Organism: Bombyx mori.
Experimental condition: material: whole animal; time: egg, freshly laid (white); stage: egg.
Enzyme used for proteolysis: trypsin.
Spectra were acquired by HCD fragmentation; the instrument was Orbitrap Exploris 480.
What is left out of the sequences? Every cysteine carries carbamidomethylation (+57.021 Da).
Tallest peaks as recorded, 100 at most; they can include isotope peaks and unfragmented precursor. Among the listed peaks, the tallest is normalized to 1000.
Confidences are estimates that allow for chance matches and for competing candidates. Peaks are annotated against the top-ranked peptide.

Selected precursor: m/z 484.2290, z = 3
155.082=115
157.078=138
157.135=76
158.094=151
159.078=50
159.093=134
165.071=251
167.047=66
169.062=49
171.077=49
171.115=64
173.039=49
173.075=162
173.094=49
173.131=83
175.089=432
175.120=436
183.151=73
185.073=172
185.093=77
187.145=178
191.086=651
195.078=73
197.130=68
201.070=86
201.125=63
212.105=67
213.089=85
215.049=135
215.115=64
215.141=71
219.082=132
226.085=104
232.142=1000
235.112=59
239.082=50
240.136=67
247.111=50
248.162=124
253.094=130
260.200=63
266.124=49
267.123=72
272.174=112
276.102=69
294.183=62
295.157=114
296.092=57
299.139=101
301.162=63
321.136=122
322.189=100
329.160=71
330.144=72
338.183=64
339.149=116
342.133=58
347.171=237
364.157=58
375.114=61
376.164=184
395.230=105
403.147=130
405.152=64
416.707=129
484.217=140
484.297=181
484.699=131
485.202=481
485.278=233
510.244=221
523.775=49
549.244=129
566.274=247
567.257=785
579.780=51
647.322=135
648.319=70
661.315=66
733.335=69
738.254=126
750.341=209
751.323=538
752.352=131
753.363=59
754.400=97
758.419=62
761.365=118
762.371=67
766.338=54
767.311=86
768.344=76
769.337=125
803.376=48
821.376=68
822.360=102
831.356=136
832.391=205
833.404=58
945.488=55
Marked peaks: y2 248.162 | y3 395.230 | y5 647.322 | y6 761.365 | y7 832.391 | y7 2+ 416.707 | y8 945.488 | y9 2+ 523.775 | b2 276.102 | b3 405.152 | y10-NH3 2+ 579.780 | b2-CH4SO 212.105 | y6 13C 762.371
Putative peptide: M[Oxidation]QETLANHDFTK (high)
Chemical formula: C61H95N17O22S | Theoretical neutral mass: 1449.6558 Da | Mass error: +6.4 ppm | Explained intensity: 9% | Cleavages seen: 8 of 11 | Stretches of unproven order: M1-Q2, H8-D9, T11-K12